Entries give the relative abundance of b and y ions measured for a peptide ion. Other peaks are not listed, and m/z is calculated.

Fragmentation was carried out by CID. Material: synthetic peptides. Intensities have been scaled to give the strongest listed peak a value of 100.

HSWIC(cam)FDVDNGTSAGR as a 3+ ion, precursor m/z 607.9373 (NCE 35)
```text
175.119 : 1.0 (y1)
225.098 : 3.0 (b2)
232.140 : 12.7 (y2)
246.132 : 2.0 (y5(2+))
274.643 : 0.3 (y6(2+))
303.178 : 18.2 (y3)
331.664 : 6.1 (y7(2+))
342.650 : 11.4 (b5(2+))
389.178 : 11.1 (y8(2+))
390.210 : 44.5 (y4)
411.178 : 5.0 (b3)
416.184 : 10.1 (b6(2+))
438.712 : 9.5 (y9(2+))
473.697 : 28.2 (b7(2+))
491.257 : 25.1 (y5)
496.226 : 6.5 (y10(2+))
523.232 : 100.0 (b8(2+))
524.262 : 59.8 (b4)
548.279 : 40.4 (y6)
569.760 : 10.1 (y11(2+))
580.745 : 14.9 (b9(2+))
637.767 : 15.9 (b10(2+))
649.775 : 4.8 (y12(2+))
662.322 : 24.9 (y7)
666.277 : 39.8 (b11(2+))
684.292 : 43.9 (b5)
706.317 : 2.0 (y13(2+))
716.801 : 35.2 (b12(2+))
760.317 : 67.8 (b13(2+))
777.349 : 65.6 (y8)
795.836 : 10.1 (b14(2+))
799.357 : 1.7 (y14(2+))
824.346 : 6.4 (b15(2+))
831.361 : 22.6 (b6)
876.417 : 9.9 (y9)
946.388 : 71.6 (b7)
991.444 : 6.3 (y10)
1045.456 : 18.8 (b8)
1138.512 : 2.1 (y11)
1160.483 : 8.8 (b9)
1274.526 : 0.8 (b10)
1597.706 : 0.1 (y14)
```

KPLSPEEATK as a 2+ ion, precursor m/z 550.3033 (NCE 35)
```text
226.155 : 12.9 (b2)
248.160 : 6.7 (y2)
262.166 : 0.1 (b5(2+))
289.145 : 0.1 (y5(2+))
319.198 : 13.3 (y3)
337.671 : 3.1 (y6(2+))
339.239 : 7.7 (b3)
381.187 : 1.4 (y7(2+))
391.208 : 1.6 (b7(2+))
426.271 : 14.9 (b4)
437.729 : 0.8 (y8(2+))
448.240 : 17.1 (y4)
477.251 : 17.0 (b9(2+))
486.256 : 100.0 (y9(2+))
577.283 : 1.3 (y5)
652.366 : 9.7 (b6)
674.336 : 38.7 (y6)
761.368 : 72.1 (y7)
781.409 : 13.5 (b7)
852.446 : 10.9 (b8)
874.452 : 44.1 (y8)
953.494 : 19.3 (b9)
971.504 : 98.4 (y9)
```

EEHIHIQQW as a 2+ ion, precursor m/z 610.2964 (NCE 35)
```text
205.097 : 8.9 (y1)
255.121 : 0.1 (b4(2+))
259.092 : 0.9 (b2)
323.651 : 0.1 (b5(2+))
333.156 : 22.9 (y2)
356.182 : 0.1 (y5(2+))
396.151 : 4.0 (b3)
444.222 : 15.0 (b7(2+))
461.214 : 7.2 (y3)
481.254 : 19.6 (y7(2+))
508.251 : 100.0 (b8(2+))
509.235 : 8.6 (b4)
545.775 : 4.9 (y8(2+))
574.298 : 8.6 (y4)
646.294 : 10.9 (b5)
711.357 : 9.0 (y5)
759.378 : 23.5 (b6)
824.441 : 5.7 (y6)
887.437 : 39.3 (b7)
961.500 : 2.8 (y7)
1015.496 : 12.0 (b8)
1090.543 : 0.1 (y8)
```

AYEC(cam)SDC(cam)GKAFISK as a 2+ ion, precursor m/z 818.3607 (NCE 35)
```text
234.145 : 14.2 (y2)
235.108 : 4.4 (b2)
347.229 : 23.6 (y3)
364.150 : 9.6 (b3)
494.297 : 34.9 (y4)
513.258 : 0.9 (y9(2+))
524.181 : 17.7 (b4)
556.774 : 10.7 (y10(2+))
565.334 : 52.9 (y5)
611.213 : 4.3 (b5)
636.789 : 76.9 (y11(2+))
645.250 : 11.3 (b11(2+))
693.429 : 13.1 (y6)
701.310 : 88.1 (y12(2+))
701.792 : 88.1 (b12(2+))
726.240 : 33.5 (b6)
745.308 : 12.2 (b13(2+))
750.451 : 31.2 (y7)
782.842 : 32.5 (y13(2+))
886.271 : 14.7 (b7)
910.482 : 83.2 (y8)
943.292 : 10.4 (b8)
1025.508 : 32.9 (y9)
1071.387 : 19.3 (b9)
1112.541 : 61.9 (y10)
1142.424 : 43.8 (b10)
1272.571 : 50.8 (y11)
1289.493 : 49.2 (b11)
1401.614 : 13.6 (y12)
1402.577 : 100.0 (b12)
1489.609 : 23.6 (b13)
```

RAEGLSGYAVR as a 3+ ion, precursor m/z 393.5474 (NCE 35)
```text
114.576 : 0.1 (b2(2+))
173.116 : 1.6 (y3(2+))
175.119 : 3.5 (y1)
179.098 : 0.1 (b3(2+))
207.608 : 0.8 (b4(2+))
228.146 : 1.3 (b2)
254.648 : 13.5 (y4(2+))
264.150 : 6.0 (b5(2+))
274.187 : 18.7 (y2)
283.158 : 27.9 (y5(2+))
307.666 : 28.8 (b6(2+))
326.674 : 100.0 (y6(2+))
336.177 : 10.6 (b7(2+))
345.224 : 58.6 (y3)
357.188 : 3.0 (b3)
383.216 : 1.1 (y7(2+))
411.727 : 0.6 (y8(2+))
414.210 : 12.7 (b4)
417.709 : 35.4 (b8(2+))
453.227 : 23.4 (b9(2+))
476.248 : 6.5 (y9(2+))
502.762 : 6.0 (b10(2+))
508.288 : 33.3 (y4)
511.767 : 0.6 (y10(2+))
527.294 : 42.9 (b5)
565.309 : 22.8 (y5)
614.326 : 16.8 (b6)
652.341 : 11.0 (y6)
671.347 : 12.7 (b7)
834.410 : 0.8 (b8)
905.448 : 0.3 (b9)
```

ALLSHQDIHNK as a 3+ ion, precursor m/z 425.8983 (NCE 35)
```text
131.081 : 0.1 (y2(2+))
147.113 : 0.9 (y1)
185.128 : 12.4 (b2)
256.153 : 5.7 (y4(2+))
261.156 : 1.2 (y2)
298.213 : 1.5 (b3)
313.666 : 0.2 (y5(2+))
377.696 : 1.6 (y6(2+))
383.198 : 1.4 (b7(2+))
385.245 : 0.7 (b4)
398.215 : 2.4 (y3)
439.740 : 0.1 (b8(2+))
446.225 : 6.2 (y7(2+))
489.741 : 17.2 (y8(2+))
508.270 : 0.8 (b9(2+))
511.299 : 1.3 (y4)
522.303 : 0.6 (b5)
546.283 : 100.0 (y9(2+))
565.291 : 3.6 (b10(2+))
602.825 : 6.3 (y10(2+))
626.326 : 0.4 (y5)
650.362 : 0.5 (b6)
754.384 : 0.4 (y6)
765.389 : 2.1 (b7)
878.473 : 0.1 (b8)
891.443 : 0.1 (y7)
```

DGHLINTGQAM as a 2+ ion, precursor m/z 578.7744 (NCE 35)
```text
173.056 : 0.4 (b2)
221.095 : 24.4 (y2)
310.115 : 1.5 (b3)
349.154 : 2.6 (y3)
376.190 : 0.8 (b7(2+))
404.701 : 2.1 (b8(2+))
406.175 : 5.4 (y4)
423.199 : 5.1 (b4)
468.730 : 28.1 (b9(2+))
492.750 : 0.6 (y9(2+))
504.249 : 100.0 (b10(2+))
507.223 : 17.5 (y5)
521.261 : 2.5 (y10(2+))
536.283 : 48.7 (b5)
621.266 : 39.6 (y6)
650.326 : 24.6 (b6)
734.350 : 4.1 (y7)
751.373 : 16.5 (b7)
808.395 : 10.2 (b8)
847.434 : 1.2 (y8)
936.453 : 81.5 (b9)
1007.490 : 31.3 (b10)
1041.515 : 0.1 (y10)
```

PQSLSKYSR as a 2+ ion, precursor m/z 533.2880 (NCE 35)
```text
175.119 : 4.9 (y1)
226.119 : 27.9 (b2)
262.151 : 5.9 (y2)
277.158 : 6.7 (y4(2+))
313.151 : 11.0 (b3)
320.674 : 1.3 (y5(2+))
321.184 : 0.8 (b6(2+))
377.216 : 1.0 (y6(2+))
420.732 : 9.2 (y7(2+))
425.214 : 18.3 (y3)
426.235 : 10.2 (b4)
446.232 : 1.3 (b8(2+))
484.762 : 24.9 (y8(2+))
513.267 : 9.6 (b5)
553.309 : 13.0 (y4)
640.341 : 31.2 (y5)
641.362 : 13.8 (b6)
753.425 : 17.5 (y6)
804.425 : 5.1 (b7)
840.457 : 100.0 (y7)
891.457 : 6.5 (b8)
968.516 : 8.0 (y8)
```

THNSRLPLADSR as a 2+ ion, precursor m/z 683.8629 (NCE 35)
```text
239.114 : 2.0 (b2)
262.151 : 56.5 (y2)
353.157 : 0.8 (b3)
355.191 : 0.4 (b6(2+))
377.178 : 0.8 (y3)
386.222 : 0.5 (y7(2+))
403.717 : 0.4 (b7(2+))
440.189 : 1.0 (b4)
448.215 : 1.0 (y4)
460.259 : 2.4 (b8(2+))
507.788 : 0.7 (y9(2+))
553.291 : 2.0 (b10(2+))
561.299 : 0.9 (y5)
564.810 : 1.9 (y10(2+))
596.290 : 6.0 (b5)
633.339 : 1.5 (y11(2+))
658.352 : 6.9 (y6)
709.374 : 3.1 (b6)
771.436 : 4.5 (y7)
806.427 : 0.2 (b7)
919.511 : 1.6 (b8)
927.537 : 0.3 (y8)
990.548 : 2.2 (b9)
1014.569 : 0.4 (y9)
1105.575 : 100.0 (b10)
1128.612 : 0.2 (y10)
1192.607 : 2.2 (b11)
1265.671 : 0.1 (y11)
```

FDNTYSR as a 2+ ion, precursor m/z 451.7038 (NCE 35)
```text
175.119 : 3.6 (y1)
262.151 : 17.6 (y2)
263.103 : 48.4 (b2)
320.656 : 2.1 (y5(2+))
377.146 : 8.5 (b3)
378.170 : 1.6 (y6(2+))
425.214 : 46.7 (y3)
478.193 : 10.9 (b4)
526.262 : 29.6 (y4)
640.305 : 100.0 (y5)
641.257 : 30.4 (b5)
728.289 : 0.8 (b6)
755.332 : 20.6 (y6)
```